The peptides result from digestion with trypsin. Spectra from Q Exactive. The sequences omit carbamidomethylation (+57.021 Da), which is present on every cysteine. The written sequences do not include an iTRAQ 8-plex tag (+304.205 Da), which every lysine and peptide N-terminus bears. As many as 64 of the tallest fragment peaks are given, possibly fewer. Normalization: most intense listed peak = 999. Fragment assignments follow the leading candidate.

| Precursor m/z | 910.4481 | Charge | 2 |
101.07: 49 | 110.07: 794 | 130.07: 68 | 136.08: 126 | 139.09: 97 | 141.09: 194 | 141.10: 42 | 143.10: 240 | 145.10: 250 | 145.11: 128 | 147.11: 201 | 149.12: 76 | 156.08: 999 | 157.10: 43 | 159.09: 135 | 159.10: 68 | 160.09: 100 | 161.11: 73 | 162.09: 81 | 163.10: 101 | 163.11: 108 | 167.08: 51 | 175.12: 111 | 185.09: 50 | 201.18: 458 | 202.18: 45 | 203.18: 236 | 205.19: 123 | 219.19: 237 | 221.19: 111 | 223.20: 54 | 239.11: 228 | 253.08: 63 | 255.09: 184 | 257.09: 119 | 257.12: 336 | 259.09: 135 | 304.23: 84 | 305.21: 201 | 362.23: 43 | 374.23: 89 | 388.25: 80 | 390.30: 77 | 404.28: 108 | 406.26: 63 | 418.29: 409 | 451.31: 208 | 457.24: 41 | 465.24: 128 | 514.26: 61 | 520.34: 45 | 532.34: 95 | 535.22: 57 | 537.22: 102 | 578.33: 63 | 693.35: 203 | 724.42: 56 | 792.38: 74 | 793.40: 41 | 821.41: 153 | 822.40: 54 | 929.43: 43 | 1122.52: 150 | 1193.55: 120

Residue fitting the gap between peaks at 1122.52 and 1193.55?
Peak-to-peak difference 71.03; matches alanine (A), residue mass 71.04.

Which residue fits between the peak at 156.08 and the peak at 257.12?
The residue matching the gap of 101.04 is threonine (T), residue mass 101.05.

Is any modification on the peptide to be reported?
Negative.

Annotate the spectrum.
y1 +H at 156.08 | y2 +T at 257.12 | y4 +SL at 457.24 | y5 +G at 514.26 | b1 +I at 418.29 | b2 +C at 578.33 | b3 +D at 693.35 | b4 +Q at 821.41 | b6 +WD at 1122.52 | b7 +A at 1193.55 | y2-H2O at 239.11 | a1 at 390.30 | imm(Q) at 101.07 | imm(H) at 110.07 | imm(W) at 159.09

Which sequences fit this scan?
* ICDQWDALGSLTH (secure, 99%)

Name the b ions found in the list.
b1, b2, b3, b4, b6 and b7.

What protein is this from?
Alpha-actinin-4 (ACTN4, O43707), residues 498 to 510.